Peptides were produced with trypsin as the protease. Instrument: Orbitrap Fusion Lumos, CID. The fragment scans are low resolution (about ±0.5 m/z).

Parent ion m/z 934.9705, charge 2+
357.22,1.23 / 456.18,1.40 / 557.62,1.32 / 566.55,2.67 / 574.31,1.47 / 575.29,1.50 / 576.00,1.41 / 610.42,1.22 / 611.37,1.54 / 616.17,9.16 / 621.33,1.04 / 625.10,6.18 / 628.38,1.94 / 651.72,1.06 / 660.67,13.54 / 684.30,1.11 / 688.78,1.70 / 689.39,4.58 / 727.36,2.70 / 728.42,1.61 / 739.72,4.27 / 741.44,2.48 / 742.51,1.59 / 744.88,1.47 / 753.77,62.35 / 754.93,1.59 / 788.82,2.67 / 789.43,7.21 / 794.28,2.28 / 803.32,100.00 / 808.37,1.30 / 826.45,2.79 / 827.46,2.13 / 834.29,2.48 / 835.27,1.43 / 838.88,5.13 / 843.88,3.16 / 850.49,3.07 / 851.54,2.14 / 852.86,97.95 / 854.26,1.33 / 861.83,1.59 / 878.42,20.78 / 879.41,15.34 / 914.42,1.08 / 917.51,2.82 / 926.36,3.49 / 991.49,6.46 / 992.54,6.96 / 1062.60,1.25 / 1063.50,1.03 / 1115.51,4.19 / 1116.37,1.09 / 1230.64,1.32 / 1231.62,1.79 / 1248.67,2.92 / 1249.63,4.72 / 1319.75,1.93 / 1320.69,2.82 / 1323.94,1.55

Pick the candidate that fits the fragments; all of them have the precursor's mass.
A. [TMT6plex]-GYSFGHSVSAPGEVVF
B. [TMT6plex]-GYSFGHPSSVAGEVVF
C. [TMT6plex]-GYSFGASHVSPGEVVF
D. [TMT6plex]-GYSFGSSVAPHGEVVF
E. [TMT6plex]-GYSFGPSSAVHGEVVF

Answer: B

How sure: almost certain
Fragment matches: 616.17 (b10-18^2), 660.67 (b11^2), 741.44 (b5), 753.77 (b13^2), 789.43 (y8-18), 803.32 (b14^2), 850.49 (a6), 852.86 (b15^2), 878.42 (b6), 991.49 (y10), 1248.67 (b10)